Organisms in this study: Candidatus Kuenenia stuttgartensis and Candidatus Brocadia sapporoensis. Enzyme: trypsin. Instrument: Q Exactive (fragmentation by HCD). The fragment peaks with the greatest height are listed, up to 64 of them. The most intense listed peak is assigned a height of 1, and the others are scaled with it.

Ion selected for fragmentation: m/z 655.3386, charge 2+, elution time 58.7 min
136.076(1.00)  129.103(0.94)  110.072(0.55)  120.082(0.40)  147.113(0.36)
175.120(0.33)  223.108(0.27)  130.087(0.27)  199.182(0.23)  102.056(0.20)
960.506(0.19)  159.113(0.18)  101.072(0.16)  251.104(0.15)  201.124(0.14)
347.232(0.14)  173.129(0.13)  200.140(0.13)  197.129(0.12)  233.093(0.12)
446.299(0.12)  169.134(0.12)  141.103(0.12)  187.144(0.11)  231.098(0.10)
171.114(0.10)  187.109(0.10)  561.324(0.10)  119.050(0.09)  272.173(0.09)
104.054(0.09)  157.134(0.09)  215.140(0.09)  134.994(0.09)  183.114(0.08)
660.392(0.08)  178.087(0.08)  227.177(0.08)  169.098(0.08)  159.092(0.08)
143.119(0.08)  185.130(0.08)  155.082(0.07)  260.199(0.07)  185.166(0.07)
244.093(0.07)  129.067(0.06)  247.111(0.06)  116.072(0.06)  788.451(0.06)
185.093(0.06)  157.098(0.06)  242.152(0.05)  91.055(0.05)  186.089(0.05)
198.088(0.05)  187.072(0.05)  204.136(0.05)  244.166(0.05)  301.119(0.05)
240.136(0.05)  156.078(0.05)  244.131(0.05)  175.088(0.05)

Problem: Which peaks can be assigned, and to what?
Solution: 101.072 = immonium Q; 129.103 = y1-H2O+; 130.087 = y1-NH3+; 136.076 = immonium Y; 147.113 = y1+; 223.108 = a2+; 233.093 = b2-H2O+; 244.131 = internal-SVG; 251.104 = b2+; 260.199 = y2+; 347.232 = y3+; 446.299 = y4+; 561.324 = y5+; 660.392 = y6+; 788.451 = y7+; 960.506 = y9+

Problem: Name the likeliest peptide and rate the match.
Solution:
1. YSVGDQVDVSIK | 99%

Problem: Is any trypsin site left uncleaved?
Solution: Zero.

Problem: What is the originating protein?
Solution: Large ribosomal subunit protein bL19 (RPL19, Q1Q245, Kuenenia stuttgartiensis), residues 24 to 35.

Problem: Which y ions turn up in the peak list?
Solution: y1, y2, y3, y4, y5, y6, y7 and y9.